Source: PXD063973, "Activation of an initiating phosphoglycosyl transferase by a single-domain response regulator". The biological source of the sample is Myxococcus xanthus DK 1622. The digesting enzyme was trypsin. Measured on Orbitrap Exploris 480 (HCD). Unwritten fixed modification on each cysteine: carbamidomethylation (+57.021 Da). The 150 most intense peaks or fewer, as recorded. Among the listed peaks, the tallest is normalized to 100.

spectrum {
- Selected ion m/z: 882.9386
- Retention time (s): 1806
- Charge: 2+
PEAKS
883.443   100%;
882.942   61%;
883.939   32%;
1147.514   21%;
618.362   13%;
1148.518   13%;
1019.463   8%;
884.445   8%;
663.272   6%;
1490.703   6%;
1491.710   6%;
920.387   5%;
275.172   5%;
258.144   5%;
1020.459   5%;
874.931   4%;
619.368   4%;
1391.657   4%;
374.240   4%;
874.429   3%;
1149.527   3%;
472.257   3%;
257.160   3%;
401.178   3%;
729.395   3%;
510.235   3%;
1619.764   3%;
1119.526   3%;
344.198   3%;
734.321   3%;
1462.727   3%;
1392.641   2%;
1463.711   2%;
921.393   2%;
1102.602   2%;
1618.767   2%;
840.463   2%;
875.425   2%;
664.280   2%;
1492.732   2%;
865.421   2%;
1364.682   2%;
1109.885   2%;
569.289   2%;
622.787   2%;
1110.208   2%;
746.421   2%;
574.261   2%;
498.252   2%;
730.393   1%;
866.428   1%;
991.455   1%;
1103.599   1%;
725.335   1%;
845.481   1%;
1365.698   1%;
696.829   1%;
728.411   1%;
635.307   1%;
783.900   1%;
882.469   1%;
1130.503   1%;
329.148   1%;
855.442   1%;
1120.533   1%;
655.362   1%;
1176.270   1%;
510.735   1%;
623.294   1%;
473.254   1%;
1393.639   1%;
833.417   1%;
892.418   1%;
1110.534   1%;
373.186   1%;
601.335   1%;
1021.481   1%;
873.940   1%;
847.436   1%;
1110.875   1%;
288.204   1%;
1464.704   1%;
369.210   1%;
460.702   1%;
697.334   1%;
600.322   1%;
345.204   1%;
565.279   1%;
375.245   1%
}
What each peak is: y2 at 275.172; y3 at 374.240; y5 at 618.362; y6 at 746.421; y7 at 845.481; y9 at 1102.602; y11 at 1364.682; b3 at 401.178; b5 at 663.272; b6 at 734.321; b7 at 920.387; b7(2+) at 460.702; b8 at 1019.463; b8(2+) at 510.235; b9 at 1147.514; b9(2+) at 574.261; b10(2+) at 622.787; b11 at 1391.657; b12 at 1490.703; b13 at 1618.767; y2-18 at 257.160; y2-17 at 258.144; y5-17 at 601.335; y6-17 at 729.395; y10-18(2+) at 600.322; b9-17 at 1130.503; a3 at 373.186; a9 at 1119.526; precursor-18(2+) at 873.940; precursor-17(2+) at 874.429; precursor(2+) at 882.942; internal PFV at 344.198; internal VQPF at 472.257; internal PFV 13C at 345.204; y3 13C at 375.245; b8(2+) 13C at 510.735; y5 13C at 619.368; b10(2+) 13C at 623.294; b5 13C at 664.280; y6-17 13C at 730.393; precursor-17(2+) 13C at 874.931; precursor(2+) 13C at 883.443; precursor(2+) 13C2 at 883.939; precursor(2+) 13C3 at 884.445; b7 13C at 921.393; b8 13C at 1020.459; y9 13C at 1103.599; a9 13C at 1120.533; b9 13C at 1148.518; b9 13C2 at 1149.527; b12 13C at 1491.710; b13 13C at 1619.764
Rank 1: REDFDAWVQPFVQK
Confidence: confident, 99%
Next best: n/a
Formula: C82H117N21O23
Monoisotopic mass: 1763.8631 Da
Mass error: -0.3 ppm
Share of listed intensity explained: 88%
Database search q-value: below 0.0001
Protein's organism: Myxococcus xanthus
Residues whose order the peaks leave open: R1-D3, F4-D5